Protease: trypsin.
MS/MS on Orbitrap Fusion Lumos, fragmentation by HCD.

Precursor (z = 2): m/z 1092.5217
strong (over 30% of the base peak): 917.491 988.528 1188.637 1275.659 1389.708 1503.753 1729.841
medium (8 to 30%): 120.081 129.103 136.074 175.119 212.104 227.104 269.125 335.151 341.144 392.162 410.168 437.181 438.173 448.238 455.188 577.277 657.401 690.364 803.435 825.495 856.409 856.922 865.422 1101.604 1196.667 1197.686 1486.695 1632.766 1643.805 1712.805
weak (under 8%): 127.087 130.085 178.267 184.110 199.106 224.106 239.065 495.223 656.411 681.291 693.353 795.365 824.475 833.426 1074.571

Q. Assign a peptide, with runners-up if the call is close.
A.
1. EGGPNPENNSSLANILELC(cam)R, firm, 99%

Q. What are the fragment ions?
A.
ion	m/z
y1	175.119
int PN-28	184.110
int PE-28	199.106
int PN	212.104
int PE	227.104
int GPN	269.125
y2	335.151
b4	341.144
b5-18	437.181
y3	448.238
b5	455.188
y4	577.277
b7	681.291
y5	690.364
y6	803.435
y15-18^2+	856.409
y15-17^2+	856.922
y15^2+	865.422
y7	917.491
y8	988.528
y9	1101.604
y10	1188.637
y11	1275.659
y12	1389.708
y13	1503.753
y15-17	1712.805
y15	1729.841

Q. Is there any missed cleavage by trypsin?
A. No missed cleavages.